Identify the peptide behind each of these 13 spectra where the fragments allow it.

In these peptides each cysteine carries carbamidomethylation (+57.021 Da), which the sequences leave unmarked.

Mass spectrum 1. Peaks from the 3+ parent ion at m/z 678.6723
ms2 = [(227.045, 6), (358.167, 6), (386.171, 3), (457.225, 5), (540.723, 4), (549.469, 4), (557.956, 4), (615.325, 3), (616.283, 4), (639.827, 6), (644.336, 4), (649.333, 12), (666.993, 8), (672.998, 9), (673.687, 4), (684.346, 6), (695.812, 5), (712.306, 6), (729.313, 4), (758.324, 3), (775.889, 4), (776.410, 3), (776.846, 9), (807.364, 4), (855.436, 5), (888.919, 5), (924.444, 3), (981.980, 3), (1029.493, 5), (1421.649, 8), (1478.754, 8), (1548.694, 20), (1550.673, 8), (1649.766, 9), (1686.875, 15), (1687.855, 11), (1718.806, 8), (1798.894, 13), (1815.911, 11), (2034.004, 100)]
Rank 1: AFEHALSHIQHNQFQAR
Reliability: 90%
Other possibilities: n/a
Assignments:
precursor 2034.004
y14 1686.875
y15-NH3 1798.894
y5 649.333
y15 1815.911
precursor-NH3³⁺ 672.998
y12 1478.754
b12-H2O²⁺ 684.346
y10²⁺ 639.827
y16²⁺ 981.980

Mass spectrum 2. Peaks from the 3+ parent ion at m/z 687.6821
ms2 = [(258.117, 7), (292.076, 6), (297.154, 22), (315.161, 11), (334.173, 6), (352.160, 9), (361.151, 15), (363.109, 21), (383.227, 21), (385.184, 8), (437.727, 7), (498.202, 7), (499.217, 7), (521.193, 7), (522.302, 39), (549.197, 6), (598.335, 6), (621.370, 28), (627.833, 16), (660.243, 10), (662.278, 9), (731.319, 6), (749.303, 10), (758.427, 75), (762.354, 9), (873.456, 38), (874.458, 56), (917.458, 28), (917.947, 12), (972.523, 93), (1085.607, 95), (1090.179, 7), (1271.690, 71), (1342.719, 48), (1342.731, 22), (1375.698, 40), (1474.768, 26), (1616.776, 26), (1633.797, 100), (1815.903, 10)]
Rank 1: LNSLCMAWLVDHVYAIR
Reliability: 99%
Other possibilities: n/a
Assignments:
y13 1633.797
y9 1085.607
y8 972.523
y6 758.427
y10 1271.690
y4 522.302
y7 873.456
y15²⁺ 917.458
y5 621.370
y13-NH3 1616.776
b3-H2O 297.154
y11 1342.731
y10-NH3²⁺ 627.833
int. SLC 361.151
y15-H2O 1815.903
int. VDH 352.160
int. CMAW 549.197
int. VYA 334.173
int. CM 292.076

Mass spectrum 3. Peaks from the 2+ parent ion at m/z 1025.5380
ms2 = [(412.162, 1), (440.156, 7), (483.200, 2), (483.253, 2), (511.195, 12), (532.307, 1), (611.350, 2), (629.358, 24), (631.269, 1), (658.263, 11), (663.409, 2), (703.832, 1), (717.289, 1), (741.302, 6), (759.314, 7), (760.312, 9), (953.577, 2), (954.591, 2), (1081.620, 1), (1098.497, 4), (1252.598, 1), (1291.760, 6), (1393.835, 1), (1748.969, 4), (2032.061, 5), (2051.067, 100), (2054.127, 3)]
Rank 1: [Acetyl]-MEHAFTPLEPLLPTGNLK
Reliability: 90%
Other possibilities: n/a
Assignments:
y6 629.358
b4 511.195
b5 658.263
b6 759.314
b3 440.156
b6-H2O 741.302
y12 1291.760
b9 1098.497
int. PTGNL 483.253
int. PLEPLL 663.409
y6-H2O 611.350
a4 483.200
y10 1081.620
y5 532.307
a3 412.162

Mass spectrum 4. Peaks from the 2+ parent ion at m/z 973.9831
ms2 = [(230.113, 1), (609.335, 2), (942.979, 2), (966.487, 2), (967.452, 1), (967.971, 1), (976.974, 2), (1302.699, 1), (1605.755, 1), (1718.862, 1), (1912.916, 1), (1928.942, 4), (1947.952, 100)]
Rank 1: DLQSSNQLSDHISSLFR
Reliability: 60%
Other possibilities: n/a
Assignments:
y5 609.335
y11 1302.699
y15 1718.862

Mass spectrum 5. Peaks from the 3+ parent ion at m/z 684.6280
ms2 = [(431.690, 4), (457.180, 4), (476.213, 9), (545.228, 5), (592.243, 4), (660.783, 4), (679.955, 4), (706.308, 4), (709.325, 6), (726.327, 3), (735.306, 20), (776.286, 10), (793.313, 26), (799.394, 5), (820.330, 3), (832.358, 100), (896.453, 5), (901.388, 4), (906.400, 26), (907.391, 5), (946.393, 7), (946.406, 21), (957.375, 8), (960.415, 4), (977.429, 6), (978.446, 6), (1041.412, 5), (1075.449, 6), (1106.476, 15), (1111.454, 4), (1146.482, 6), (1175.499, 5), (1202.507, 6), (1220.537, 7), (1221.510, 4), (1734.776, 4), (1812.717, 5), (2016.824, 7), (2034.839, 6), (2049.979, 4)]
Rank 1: SKSECSNIAENPVCADDR
Reliability: 90%
Other possibilities: n/a
Assignments:
y7 832.358
b8 906.400
b7 793.313
y8 946.406
y6 735.306
b10 1106.476
b7-NH3 776.286
y4 476.213
b11 1220.537
y9 1075.449
b9 977.429
b11-H2O 1202.507
y10 1146.482
b10-NH3²⁺ 545.228
b9-NH3 960.415
b5 592.243

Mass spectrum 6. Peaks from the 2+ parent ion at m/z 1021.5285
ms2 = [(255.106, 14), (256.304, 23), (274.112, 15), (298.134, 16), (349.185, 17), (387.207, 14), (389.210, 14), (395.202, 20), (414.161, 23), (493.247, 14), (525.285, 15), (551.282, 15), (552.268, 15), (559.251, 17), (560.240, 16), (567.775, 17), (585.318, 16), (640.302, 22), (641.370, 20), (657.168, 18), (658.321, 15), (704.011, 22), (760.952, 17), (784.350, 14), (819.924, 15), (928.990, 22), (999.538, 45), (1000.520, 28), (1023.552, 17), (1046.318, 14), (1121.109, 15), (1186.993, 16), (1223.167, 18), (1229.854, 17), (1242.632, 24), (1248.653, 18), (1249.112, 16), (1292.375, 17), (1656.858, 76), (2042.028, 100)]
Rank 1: GQSLPSVMGSVPEGVLEDIK
Reliability: 60%
Other possibilities: n/a
Assignments:
y16 1656.858
y9 999.538
y18²⁺ 928.990
int. PSVMGS 559.251
b6-H2O 552.268
y16-H2O²⁺ 819.924
b3-H2O 255.106

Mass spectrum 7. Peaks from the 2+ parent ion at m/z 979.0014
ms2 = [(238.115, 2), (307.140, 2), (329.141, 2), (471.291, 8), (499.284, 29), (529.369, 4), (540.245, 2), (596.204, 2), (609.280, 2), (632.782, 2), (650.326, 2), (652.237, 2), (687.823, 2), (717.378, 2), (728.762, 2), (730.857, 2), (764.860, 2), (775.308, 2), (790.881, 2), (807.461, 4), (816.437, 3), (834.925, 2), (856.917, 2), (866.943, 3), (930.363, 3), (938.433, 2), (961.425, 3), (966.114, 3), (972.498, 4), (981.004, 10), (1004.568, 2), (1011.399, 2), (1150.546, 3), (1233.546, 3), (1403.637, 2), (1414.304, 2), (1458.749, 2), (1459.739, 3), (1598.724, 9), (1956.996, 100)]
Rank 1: KAEGIPEFYDYDVALVK
Reliability: 90%
Other possibilities: n/a
Assignments:
precursor 1956.996
b5 499.284
b14 1598.724
a5 471.291
y7 807.461
y5 529.369
b10 1150.546
b14-H2O²⁺ 790.881

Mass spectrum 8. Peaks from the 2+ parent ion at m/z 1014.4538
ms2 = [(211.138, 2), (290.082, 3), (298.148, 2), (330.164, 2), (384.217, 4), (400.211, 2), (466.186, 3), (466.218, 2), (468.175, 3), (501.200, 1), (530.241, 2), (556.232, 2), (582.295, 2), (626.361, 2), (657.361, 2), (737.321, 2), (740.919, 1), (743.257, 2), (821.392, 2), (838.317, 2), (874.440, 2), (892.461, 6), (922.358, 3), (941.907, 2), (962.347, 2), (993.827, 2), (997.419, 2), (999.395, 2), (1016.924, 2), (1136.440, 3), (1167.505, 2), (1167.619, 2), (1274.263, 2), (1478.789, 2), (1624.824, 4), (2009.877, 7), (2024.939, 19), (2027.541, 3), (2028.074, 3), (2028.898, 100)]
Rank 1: KWDTLTFSQYYEMCR
Reliability: 60%
Other possibilities: n/a
Assignments:
b7 892.461
y3 466.186
y8 1136.440
y14-NH3²⁺ 941.907
b7-H2O 874.440

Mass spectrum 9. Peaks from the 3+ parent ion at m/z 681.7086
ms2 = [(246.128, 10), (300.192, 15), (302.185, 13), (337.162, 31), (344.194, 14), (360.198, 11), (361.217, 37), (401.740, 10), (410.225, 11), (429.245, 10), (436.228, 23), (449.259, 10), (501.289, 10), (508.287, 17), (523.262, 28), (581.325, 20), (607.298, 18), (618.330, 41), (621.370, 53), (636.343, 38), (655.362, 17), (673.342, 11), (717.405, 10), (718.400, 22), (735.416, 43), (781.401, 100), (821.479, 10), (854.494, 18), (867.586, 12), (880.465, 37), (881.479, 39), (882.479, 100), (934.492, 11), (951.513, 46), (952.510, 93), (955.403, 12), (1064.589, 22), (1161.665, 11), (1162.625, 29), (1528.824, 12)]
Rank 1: AQHVLSVFPLAVCIFSVR
Reliability: 98%
Other possibilities: n/a
Assignments:
b8 882.479
y6 781.401
y5 621.370
y8 951.513
b7 735.416
b6-H2O 618.330
b6 636.343
y3 361.217
y7 880.465
b3 337.162
b4 436.228
y9 1064.589
b7-NH3 718.400
y10²⁺ 581.325
y4 508.287
int. VLS 300.192
y3-NH3 344.194
y5-H2O²⁺ 302.185
y8-NH3 934.492
y10 1161.665
b7-H2O 717.405

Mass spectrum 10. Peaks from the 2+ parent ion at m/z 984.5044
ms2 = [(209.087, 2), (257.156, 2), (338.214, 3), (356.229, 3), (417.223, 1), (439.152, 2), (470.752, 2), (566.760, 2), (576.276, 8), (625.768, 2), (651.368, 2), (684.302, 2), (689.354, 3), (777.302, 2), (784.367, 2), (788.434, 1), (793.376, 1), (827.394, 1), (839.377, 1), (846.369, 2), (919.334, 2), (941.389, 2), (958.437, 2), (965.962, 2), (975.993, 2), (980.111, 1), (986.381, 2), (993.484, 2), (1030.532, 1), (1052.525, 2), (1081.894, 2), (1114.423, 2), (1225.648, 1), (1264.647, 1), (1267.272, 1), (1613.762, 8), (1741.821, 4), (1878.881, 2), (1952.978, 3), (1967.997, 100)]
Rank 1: KVQPPAADMNQVIWDQK
Reliability: 90%
Other possibilities: n/a
Assignments:
precursor 1967.997
y4 576.276
b3 356.229
y5 689.354
b3-H2O 338.214
precursor-NH3²⁺ 975.993
b10 1052.525
y8 1030.532
y6 788.434

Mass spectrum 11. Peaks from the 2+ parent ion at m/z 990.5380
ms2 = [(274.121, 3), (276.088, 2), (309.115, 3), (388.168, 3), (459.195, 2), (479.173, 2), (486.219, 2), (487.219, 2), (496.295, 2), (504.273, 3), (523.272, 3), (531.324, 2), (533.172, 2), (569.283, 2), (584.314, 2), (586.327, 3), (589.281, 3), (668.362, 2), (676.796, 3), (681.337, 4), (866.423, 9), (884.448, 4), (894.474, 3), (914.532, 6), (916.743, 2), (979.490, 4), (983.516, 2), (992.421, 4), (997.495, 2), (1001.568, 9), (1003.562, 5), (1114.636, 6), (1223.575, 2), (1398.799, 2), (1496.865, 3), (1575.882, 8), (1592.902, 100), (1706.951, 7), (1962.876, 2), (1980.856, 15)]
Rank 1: LCNPPVNAISPTVITEVR
Reliability: 90%
Other possibilities: n/a
Assignments:
y15 1592.902
y9 1001.568
b8 866.423
y15-NH3 1575.882
y16 1706.951
y10 1114.636
y8 914.532
b6 681.337
b9 979.490
y4 504.273
b3 388.168
b2 274.121
y13 1398.799

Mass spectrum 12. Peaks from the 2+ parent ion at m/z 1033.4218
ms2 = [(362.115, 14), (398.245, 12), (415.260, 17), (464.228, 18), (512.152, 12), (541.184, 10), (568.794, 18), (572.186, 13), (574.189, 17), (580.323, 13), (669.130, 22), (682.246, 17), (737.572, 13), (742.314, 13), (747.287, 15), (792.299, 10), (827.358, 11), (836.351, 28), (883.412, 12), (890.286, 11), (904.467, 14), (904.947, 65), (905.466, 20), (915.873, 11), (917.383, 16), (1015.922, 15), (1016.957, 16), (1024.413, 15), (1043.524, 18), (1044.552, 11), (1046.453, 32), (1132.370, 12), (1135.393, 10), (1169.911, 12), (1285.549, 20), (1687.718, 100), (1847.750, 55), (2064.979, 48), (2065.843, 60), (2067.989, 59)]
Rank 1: MSCPNDSDLFCFQSETK
Reliability: 90%
Other possibilities: n/a
Assignments:
y14 1687.718
precursor 2065.843
y15 1847.750
y8 1046.453
y4 464.228
precursor-H2O²⁺ 1024.413
b5-H2O 572.186
y15-NH3²⁺ 915.873

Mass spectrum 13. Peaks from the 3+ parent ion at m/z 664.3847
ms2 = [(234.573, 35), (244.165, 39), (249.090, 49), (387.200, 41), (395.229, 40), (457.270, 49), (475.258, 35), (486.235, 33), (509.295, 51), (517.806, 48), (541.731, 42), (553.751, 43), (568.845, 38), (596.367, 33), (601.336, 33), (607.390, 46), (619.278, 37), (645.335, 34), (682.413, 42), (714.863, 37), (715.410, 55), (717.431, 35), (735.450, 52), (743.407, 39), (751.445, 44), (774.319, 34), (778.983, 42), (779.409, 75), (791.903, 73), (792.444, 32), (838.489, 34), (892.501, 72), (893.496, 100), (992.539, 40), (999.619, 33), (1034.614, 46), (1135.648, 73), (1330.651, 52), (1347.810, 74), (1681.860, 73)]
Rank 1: EKCILVITWIQHLIPK
Reliability: 90%
Other possibilities: n/a
Assignments:
y11 1347.810
y9 1135.648
a6 715.410
y6 735.450
y8-NH3²⁺ 509.295
y8²⁺ 517.806
y8 1034.614
y5 607.390
y13-NH3²⁺ 778.983
b6 743.407
y2 244.165
b7-H2O 838.489

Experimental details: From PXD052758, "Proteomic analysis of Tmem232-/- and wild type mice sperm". The sample was obtained from Mus musculus. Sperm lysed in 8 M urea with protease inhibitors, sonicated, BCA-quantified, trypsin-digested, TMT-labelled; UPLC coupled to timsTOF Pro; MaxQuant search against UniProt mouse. Digestion of the proteins employed trypsin. Acquisition instrument: timsTOF Pro. Peaks come from MaxQuant's processed lists, in which most multiply charged fragments are given as 1+.